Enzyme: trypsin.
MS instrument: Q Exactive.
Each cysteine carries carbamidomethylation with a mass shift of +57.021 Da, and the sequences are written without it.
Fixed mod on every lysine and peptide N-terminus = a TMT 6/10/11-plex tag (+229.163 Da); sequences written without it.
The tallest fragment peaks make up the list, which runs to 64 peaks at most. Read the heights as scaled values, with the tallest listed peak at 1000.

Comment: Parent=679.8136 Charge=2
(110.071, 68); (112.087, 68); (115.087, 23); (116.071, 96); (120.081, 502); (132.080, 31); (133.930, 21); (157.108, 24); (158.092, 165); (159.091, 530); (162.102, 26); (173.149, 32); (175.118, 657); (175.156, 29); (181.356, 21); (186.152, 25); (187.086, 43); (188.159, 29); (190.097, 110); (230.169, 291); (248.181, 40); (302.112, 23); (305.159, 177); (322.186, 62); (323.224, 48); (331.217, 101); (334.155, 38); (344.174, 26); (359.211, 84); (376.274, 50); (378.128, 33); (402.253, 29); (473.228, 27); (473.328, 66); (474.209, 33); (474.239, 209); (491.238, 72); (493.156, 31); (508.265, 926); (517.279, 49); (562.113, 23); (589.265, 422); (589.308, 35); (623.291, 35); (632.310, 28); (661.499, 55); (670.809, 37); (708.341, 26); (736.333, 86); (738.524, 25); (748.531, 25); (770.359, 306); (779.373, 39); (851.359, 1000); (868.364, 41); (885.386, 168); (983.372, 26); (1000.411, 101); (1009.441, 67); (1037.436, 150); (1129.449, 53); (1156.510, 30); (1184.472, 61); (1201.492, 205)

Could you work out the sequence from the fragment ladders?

Precursor at m/z 679.8136 and 2+, hence neutral mass 1357.613 Da.

y ladder, read from the C-terminal end, beginning with water plus a proton (19.018):
y1 175.118: +156.100 = R
y2 322.186: +147.068 = F
y3 508.265: +186.079 = W
y4 623.291: +115.026 = D
y5 770.359: +147.068 = F
y6 885.386: +115.027 = D
y7 1000.411: +115.025 = D
End of the y ladder to MH+: 358.21 = E with the terminal +229.16

From a start of one proton (1.007), the b ions read from the N-terminal end:
b1 359.211: +358.204 = E with the terminal +229.16
b2 474.239: +115.028 = D
b3 589.265: +115.026 = D
b4 736.333: +147.068 = F
b5 851.359: +115.026 = D
b6 1037.436: +186.077 = W
Final b -> MH+ less water: 303.17 = a gap that could be F + R

The match is the peptide EDDFDWFR. Its calculated mass is 1357.614 Da.

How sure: 0.99
Labelled peaks:
112.087  immonium R-NH3
120.081  immonium F
157.108  y1-H2O
158.092  y1-NH3
159.091  immonium W
175.118  y1
230.169  intact tag
302.112  internal-DW
305.159  y2-NH3
322.186  y2
331.217  a1
334.155  internal-WF
359.211  b1
378.128  internal-DDF
474.239  b2
491.238  y3-NH3
493.156  internal-DDFD
508.265  y3
589.265  b3
623.291  y4
670.809  precursor-H2O 2+
708.341  a4
736.333  b4
770.359  y5
851.359  b5
868.364  y6-NH3
885.386  y6
1000.411  y7
1009.441  a6
1037.436  b6